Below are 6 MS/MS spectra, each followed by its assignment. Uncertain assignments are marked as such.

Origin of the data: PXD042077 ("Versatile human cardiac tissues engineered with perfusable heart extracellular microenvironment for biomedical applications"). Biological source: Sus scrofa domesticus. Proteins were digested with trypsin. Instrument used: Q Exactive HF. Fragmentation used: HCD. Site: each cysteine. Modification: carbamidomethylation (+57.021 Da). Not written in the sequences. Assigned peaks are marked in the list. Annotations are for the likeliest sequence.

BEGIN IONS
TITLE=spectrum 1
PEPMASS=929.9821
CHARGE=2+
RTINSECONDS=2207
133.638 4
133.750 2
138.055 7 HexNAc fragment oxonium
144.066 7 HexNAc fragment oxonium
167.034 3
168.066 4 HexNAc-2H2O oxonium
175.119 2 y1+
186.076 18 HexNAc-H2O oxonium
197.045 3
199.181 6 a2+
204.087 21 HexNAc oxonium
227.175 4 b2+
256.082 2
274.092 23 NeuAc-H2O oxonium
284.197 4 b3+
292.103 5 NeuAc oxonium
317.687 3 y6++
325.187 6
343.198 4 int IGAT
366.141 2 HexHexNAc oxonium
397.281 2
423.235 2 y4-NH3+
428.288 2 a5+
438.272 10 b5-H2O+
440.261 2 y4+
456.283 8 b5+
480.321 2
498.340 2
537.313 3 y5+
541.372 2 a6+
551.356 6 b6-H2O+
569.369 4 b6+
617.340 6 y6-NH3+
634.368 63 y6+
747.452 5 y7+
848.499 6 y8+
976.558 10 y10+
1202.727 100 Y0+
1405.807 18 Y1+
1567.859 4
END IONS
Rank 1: IIGAT(+656.23)IPPPPAR (good)
Modified residues: O-linked sugar of composition HexNAc1Hex1NeuAc1 on T5
Elemental formula: C81H135N17O32
Error: +2.0 ppm
Explained intensity: 92%
Cleavages seen: 8 of 11
Measured neutral mass: 1857.950 Da
Residues whose order the peaks leave open: P9-A11

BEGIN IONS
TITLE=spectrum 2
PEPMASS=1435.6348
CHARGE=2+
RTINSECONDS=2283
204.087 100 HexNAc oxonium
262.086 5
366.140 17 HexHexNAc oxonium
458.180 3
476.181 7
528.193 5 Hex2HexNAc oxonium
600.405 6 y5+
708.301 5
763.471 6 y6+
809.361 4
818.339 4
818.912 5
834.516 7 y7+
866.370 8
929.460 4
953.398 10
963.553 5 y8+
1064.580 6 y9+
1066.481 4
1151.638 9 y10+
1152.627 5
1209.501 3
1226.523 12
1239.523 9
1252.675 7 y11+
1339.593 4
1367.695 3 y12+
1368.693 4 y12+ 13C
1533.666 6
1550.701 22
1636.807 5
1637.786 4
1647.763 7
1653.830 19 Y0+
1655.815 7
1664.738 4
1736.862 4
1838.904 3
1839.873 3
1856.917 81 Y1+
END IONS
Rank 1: TAN(+1216.42)DTSTEAYNLLLK (good)
Modified residues: an N-glycan of composition HexNAc2Hex5 on N3
Elemental formula: C117H192N20O62
Error: +2.2 ppm
Explained intensity: 64%
Cleavages seen: 8 of 14
Measured neutral mass: 2869.255 Da
Residues whose order the peaks leave open: T1-N3, N11-K15

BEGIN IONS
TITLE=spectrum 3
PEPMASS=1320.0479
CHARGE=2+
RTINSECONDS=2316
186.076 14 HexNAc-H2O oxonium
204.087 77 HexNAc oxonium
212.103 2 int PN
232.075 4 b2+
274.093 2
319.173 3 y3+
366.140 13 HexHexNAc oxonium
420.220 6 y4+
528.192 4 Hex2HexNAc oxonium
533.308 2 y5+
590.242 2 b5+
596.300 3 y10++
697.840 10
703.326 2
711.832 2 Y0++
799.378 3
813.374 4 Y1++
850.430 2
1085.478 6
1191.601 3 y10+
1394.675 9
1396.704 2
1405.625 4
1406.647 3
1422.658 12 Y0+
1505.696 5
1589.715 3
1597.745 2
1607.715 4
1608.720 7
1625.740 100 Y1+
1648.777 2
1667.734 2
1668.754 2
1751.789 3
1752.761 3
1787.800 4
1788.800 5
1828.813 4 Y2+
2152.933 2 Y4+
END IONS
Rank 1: CAPNFWN(+1216.42)LTSGR (good)
Modified residues: an N-glycan of composition HexNAc2Hex5 on N7
Elemental formula: C108H167N21O53S
Error: +2.8 ppm
Explained intensity: 75%
Cleavages seen: 5 of 11
Measured neutral mass: 2638.081 Da
Residues whose order the peaks leave open: C1-A2, P3-F5, W6-N7, S10-R12

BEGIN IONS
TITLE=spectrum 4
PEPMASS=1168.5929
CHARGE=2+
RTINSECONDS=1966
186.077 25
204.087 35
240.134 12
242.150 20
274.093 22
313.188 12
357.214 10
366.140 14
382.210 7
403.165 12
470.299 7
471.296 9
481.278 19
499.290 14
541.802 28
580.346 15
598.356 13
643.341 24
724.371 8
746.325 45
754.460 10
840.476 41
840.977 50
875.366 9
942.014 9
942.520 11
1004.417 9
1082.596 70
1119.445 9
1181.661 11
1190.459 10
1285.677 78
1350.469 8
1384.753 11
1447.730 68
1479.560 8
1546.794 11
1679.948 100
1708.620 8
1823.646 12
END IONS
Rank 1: no peptide assigned
Measured neutral mass: 2335.171 Da

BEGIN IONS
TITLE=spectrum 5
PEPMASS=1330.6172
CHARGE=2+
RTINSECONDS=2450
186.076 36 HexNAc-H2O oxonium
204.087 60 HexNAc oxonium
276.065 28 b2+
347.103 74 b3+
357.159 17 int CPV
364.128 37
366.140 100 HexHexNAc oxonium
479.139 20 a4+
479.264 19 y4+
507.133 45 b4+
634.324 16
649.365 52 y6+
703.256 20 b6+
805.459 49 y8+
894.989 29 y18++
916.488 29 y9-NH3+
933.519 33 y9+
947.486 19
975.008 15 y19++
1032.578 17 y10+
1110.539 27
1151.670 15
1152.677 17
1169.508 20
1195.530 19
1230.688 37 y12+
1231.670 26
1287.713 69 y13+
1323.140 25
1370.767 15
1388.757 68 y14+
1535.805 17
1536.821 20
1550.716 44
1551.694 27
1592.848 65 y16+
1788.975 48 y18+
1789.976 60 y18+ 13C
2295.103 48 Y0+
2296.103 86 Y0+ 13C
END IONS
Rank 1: CDACPVGFTGPTVQGVGINFAK, carrying O-linked sugar of composition HexNAc1Hex1 (+365.132 Da) at an undetermined site (good)
Measured neutral mass: 2659.220 Da

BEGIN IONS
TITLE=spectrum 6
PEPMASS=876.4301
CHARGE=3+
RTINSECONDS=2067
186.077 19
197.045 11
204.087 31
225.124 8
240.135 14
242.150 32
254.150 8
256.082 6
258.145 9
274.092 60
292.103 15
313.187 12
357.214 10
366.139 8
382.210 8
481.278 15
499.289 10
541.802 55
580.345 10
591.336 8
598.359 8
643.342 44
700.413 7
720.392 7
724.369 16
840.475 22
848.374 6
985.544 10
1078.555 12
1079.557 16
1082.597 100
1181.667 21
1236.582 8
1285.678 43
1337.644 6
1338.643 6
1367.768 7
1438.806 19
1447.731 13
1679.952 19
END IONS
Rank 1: no peptide assigned
Measured neutral mass: 2626.268 Da